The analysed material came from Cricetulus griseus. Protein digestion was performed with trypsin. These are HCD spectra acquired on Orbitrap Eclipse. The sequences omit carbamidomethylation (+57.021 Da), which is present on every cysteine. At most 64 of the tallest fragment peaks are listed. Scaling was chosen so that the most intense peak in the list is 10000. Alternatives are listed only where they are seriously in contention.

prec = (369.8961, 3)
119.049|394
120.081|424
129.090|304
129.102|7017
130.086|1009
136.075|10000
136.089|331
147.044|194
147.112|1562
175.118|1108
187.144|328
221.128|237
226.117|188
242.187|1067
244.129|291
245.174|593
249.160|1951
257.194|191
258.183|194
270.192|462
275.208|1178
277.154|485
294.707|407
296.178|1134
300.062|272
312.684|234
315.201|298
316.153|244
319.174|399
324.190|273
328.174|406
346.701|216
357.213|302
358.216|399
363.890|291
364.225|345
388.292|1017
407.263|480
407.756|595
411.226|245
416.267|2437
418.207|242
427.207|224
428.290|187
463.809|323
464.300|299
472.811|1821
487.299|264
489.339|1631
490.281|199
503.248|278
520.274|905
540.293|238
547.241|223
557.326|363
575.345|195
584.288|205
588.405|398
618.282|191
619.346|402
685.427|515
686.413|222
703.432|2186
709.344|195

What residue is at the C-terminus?
Lysine, symbol K.

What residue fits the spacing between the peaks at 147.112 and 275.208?
gap=128.096; residue=lysine (K); residue mass=128.095

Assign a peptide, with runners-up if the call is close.
YLKDVTLKK, confident

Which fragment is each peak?
ion	m/z
y1+	147.11
y2+	275.21
y3+	388.29
y4+	489.34
y4++	245.17
y5+	588.41
y5++	294.71
y6+	703.43
y7++	416.27
y8++	472.81
b2+	277.15
b4+	520.27
b5+	619.35
y1-H2O+	129.10
y1-NH3+	130.09
y2-NH3+	258.18
y6-H2O+	685.43
y6-NH3+	686.41
y7-H2O++	407.26
y7-NH3++	407.76
y8-H2O++	463.81
y8-NH3++	464.30
b4-NH3+	503.25
a2+	249.16
parent-H2O+++	363.89
parent-NH3+++	364.23
internal LK	242.19
internal KD	244.13
internal DVT	316.15
internal LKD	357.21
imm(Y)	136.08

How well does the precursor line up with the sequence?
Computed m/z 369.8973, giving -3.1 ppm error.

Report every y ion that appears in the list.
y1, y2, y3, y4, y5, y6, y7 and y8.